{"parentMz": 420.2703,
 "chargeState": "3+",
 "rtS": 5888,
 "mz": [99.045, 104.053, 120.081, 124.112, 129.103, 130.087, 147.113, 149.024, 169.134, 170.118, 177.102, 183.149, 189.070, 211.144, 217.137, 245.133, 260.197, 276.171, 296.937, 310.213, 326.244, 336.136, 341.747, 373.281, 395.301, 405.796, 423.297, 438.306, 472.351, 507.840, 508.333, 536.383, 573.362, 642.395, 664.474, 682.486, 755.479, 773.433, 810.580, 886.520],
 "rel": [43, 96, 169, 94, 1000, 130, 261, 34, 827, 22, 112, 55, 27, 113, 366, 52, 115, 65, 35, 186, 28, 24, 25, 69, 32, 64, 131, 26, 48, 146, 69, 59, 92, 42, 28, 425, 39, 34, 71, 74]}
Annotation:
147.113,y1 +K
260.197,y2 +L
373.281,y3 +L
472.351,y4 +V
682.486,y6 +PL
341.747,y6++
810.580,y7 +K
405.796,y7++
507.840,y9++ +GF
573.362,y10++ +M
245.133,b2 +LM
886.520,b8
129.103,y1-H2O
130.087,y1-NH3
217.137,a2
183.149,internal-PL-CO
189.070,internal-MG
211.144,internal-PL
276.171,internal-FK
310.213,internal-PLV
326.244,internal-LVL
336.136,internal-MGF
423.297,internal-PLVL
438.306,internal-KPLV
536.383,internal-PLVLL
104.053,imm M
120.081,imm F
Candidate: LMGFKPLVLLK
Match confidence: 99%
Modified residues: none
Formula: C62H107N13O12S
Calculated monoisotopic mass: 1257.7883 Da
Error: +0.6 ppm
Bonds covered: 8 of 10
Protein: X-ray repair cross-complementing protein 6 (XRCC6, P12956)
Organism: Homo sapiens
Measured neutral mass: 1257.789 Da
Residues whose order the peaks leave open: G3-F4, P6-L7

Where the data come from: Sample species: Homo sapiens. Recorded for this sample: method: label-free. The fragmentation method was HCD.